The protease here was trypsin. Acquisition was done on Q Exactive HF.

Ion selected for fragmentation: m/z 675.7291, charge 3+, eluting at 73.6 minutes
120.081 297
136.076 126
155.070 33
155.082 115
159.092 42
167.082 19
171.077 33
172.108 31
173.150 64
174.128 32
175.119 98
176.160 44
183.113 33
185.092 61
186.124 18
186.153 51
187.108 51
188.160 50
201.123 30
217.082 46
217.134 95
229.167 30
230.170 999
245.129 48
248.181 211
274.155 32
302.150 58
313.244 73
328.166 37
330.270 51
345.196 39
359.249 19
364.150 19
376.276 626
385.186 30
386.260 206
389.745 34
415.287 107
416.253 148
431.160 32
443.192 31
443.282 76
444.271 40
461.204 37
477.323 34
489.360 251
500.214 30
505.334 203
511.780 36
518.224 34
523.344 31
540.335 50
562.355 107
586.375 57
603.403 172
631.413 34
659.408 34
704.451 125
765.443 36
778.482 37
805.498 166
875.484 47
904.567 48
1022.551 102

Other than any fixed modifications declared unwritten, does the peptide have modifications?
Yes. Present: a TMT 6/10/11-plex tag on K2 and a TMT 6/10/11-plex tag on K14.

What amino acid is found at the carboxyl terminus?
Residue: lysine (K).

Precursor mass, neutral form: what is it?
2024.165 Da, the result of (m/z minus 1.00728) times 3.

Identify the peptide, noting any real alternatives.
FK[TMT6plex]GPFTDVVTTNLK[TMT6plex] - 0.99

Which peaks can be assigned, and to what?
y1 = 376.276, y2 = 489.360, y3 = 603.403, y4 = 704.451, y5 = 805.498, y6 = 904.567, b2 = 505.334, b3 = 562.355, b4 = 659.408, b7 = 1022.551, b7++ = 511.780, y1-NH3 = 359.249, y3-NH3 = 586.375, y6-NH3++ = 444.271, a4 = 631.413, internal-GPF = 302.150, internal-FTD = 364.150, internal-PFTD = 461.204, F immonium = 120.081, whole tag = 230.170

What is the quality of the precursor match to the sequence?
Taking 675.7310 as the calculated m/z, the error equals -2.8 ppm.

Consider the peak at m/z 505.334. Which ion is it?
m/z: 505.334 | Ion: b2 | Description: the first 2 residues (FK), charge 1+

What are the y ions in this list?
y1, y2, y3, y4, y5 and y6.

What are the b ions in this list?
b2, b3, b4 and b7.